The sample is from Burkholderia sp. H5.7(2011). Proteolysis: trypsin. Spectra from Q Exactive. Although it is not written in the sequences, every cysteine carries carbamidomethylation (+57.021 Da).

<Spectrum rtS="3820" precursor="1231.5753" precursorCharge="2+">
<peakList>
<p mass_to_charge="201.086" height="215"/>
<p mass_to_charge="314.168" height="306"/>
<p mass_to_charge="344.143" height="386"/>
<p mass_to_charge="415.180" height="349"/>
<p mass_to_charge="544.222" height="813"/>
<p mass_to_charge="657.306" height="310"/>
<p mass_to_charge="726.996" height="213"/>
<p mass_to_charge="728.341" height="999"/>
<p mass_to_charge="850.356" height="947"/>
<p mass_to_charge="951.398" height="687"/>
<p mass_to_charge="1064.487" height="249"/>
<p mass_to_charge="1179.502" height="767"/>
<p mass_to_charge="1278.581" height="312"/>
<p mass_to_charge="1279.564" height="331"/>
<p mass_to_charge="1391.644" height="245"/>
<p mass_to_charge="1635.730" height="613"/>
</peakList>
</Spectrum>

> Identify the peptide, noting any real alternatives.
DDLAELAVDELVDLTGMEEDAAK
Confidence: 99%
Other possibilities: none in contention

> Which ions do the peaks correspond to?
850.356 is y_8 | 951.398 is y_9 | 1064.487 is y_10 | 1179.502 is y_11 | 1278.581 is y_12 | 1635.730 is y_15 | 344.143 is b_3 | 415.180 is b_4 | 544.222 is b_5 | 657.306 is b_6 | 728.341 is b_7 | 201.086 is int(AE) | 314.168 is int(LAE)